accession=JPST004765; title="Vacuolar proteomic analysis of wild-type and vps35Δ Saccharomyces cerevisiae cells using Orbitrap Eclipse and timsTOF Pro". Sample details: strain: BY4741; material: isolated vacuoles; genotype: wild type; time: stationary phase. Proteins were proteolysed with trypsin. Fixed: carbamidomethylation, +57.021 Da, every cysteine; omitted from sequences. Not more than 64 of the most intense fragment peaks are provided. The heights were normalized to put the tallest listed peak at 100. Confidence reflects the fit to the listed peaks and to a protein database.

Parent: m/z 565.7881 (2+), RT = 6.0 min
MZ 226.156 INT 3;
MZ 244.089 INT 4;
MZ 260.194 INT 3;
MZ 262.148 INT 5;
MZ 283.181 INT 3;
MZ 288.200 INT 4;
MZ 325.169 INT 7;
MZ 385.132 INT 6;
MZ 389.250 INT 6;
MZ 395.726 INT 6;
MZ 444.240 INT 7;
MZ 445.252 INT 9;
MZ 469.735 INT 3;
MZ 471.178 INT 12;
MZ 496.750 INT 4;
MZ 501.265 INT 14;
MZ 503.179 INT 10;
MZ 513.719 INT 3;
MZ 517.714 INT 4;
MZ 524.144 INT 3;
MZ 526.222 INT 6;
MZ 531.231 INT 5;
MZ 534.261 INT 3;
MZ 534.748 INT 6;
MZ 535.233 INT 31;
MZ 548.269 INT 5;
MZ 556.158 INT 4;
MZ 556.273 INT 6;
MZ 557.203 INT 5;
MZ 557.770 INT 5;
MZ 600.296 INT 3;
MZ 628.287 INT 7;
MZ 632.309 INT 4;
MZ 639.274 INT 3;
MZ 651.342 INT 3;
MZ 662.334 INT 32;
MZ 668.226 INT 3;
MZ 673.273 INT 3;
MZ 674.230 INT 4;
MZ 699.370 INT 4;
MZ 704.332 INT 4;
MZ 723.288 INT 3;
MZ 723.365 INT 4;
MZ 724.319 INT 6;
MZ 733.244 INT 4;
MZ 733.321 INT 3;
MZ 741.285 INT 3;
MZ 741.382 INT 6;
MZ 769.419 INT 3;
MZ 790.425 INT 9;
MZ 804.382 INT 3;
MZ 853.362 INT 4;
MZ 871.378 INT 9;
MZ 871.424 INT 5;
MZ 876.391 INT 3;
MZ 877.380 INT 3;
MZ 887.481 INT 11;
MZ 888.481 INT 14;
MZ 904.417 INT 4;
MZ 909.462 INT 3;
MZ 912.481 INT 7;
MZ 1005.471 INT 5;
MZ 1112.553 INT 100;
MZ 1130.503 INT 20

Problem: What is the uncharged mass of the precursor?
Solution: (m/z − 1.00728) × 2 = 1129.562 Da.

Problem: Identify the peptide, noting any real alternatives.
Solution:
#1 ENPKGSEELK (0.99)

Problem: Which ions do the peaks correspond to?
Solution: [(260.194, "y2 +LK"), (662.334, "y6"), (790.425, "y7 +K"), (395.726, "y7++"), (887.481, "y8 +P"), (444.240, "y8++"), (501.265, "y9++ +N"), (244.089, "b2 +EN"), (871.378, "b8"), (724.319, "b7-H2O"), (853.362, "b8-H2O"), (628.287, "internal PKGSEE")]

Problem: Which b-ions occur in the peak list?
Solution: b2 and b8.

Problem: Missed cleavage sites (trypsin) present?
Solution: 1 in total, after K4.

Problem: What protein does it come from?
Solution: Aminopeptidase Y (APE3, P37302), residues 405 to 414.

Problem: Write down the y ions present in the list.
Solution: y2, y6, y7, y8 and y9.